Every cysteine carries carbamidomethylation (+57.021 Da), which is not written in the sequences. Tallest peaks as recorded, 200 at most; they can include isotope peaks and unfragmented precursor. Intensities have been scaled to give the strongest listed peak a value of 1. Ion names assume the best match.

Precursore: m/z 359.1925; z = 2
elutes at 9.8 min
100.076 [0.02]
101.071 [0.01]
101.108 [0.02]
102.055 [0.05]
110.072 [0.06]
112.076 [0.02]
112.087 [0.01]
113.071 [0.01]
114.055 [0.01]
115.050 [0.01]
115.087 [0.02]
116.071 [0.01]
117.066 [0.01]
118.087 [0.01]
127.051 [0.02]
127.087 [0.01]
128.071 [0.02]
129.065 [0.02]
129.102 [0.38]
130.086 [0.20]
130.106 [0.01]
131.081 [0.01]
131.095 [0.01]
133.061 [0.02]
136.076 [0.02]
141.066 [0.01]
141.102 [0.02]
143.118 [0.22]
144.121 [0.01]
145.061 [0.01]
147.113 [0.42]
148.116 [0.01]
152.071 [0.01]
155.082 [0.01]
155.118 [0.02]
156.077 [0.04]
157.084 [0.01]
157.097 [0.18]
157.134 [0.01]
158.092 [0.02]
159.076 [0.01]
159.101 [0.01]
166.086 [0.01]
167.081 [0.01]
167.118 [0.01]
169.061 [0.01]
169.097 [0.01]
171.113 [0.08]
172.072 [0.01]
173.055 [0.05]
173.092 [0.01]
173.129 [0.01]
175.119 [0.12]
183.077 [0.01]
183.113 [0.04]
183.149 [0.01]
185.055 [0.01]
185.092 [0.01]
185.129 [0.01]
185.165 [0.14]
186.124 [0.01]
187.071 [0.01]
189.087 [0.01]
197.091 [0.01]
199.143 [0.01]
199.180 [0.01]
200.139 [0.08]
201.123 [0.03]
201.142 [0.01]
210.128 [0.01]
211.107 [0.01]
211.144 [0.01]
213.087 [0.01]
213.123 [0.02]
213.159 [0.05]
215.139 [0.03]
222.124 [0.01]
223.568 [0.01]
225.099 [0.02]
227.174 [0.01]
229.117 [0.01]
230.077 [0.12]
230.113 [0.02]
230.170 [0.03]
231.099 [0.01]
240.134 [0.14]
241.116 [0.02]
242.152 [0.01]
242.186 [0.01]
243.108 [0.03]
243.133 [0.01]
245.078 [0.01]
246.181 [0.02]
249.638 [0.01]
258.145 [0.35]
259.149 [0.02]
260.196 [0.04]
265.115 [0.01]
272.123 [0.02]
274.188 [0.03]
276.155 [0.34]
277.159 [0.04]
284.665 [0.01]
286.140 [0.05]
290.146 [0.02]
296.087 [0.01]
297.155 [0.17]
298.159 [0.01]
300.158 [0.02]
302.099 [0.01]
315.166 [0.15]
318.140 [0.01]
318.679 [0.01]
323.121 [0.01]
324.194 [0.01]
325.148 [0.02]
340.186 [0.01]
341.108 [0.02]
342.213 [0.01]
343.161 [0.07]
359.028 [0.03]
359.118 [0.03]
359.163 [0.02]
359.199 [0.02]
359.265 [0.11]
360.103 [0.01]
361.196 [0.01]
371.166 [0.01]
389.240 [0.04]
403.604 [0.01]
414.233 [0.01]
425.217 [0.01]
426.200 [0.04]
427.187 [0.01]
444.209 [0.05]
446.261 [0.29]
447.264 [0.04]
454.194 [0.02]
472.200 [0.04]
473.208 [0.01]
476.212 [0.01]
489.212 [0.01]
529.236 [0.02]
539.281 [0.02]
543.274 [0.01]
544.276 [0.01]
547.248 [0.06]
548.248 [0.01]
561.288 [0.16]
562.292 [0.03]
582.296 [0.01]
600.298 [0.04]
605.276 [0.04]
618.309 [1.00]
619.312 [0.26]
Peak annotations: 147.113 is y(1); 276.155 is y(2); 389.240 is y(3); 446.261 is y(4); 561.288 is y(5); 618.309 is y(6); 157.097 is b(2); 272.123 is b(3); 130.086 is y(1)-NH3; 258.145 is y(2)-H2O; 543.274 is y(5)-H2O; 600.298 is y(6)-H2O; 129.102 is a(2); 143.118 is int. GI-CO; 145.061 is int. GD-CO; 171.113 is int. GI; 173.055 is int. GD; 215.139 is int. IE-CO; 230.077 is int. GDG; 243.133 is int. IE; 286.140 is int. DGI; 343.161 is int. GDGI; 101.108 is immonium K; 102.055 is immonium E; 130.106 is a(2) 13C; 144.121 is int. GI-CO 13C; 148.116 is y(1) 13C; 259.149 is y(2)-H2O 13C; 277.159 is y(2) 13C; 447.264 is y(4) 13C; 544.276 is y(5)-H2O 13C; 562.292 is y(5) 13C; 619.312 is y(6) 13C
Proposed peptides:
1. VGDGIEK (confident, 99%)
Calculated mass: 716.3705 Da | Intensity explained: 62% | Backbone bonds with an ion: 6 of 6 | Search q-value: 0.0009 | Precursor neutral mass: 716.370 Da | Order not shown by the fragments: none

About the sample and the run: Proteolysis: trypsin. Instrument: Q Exactive HF (fragmentation by HCD).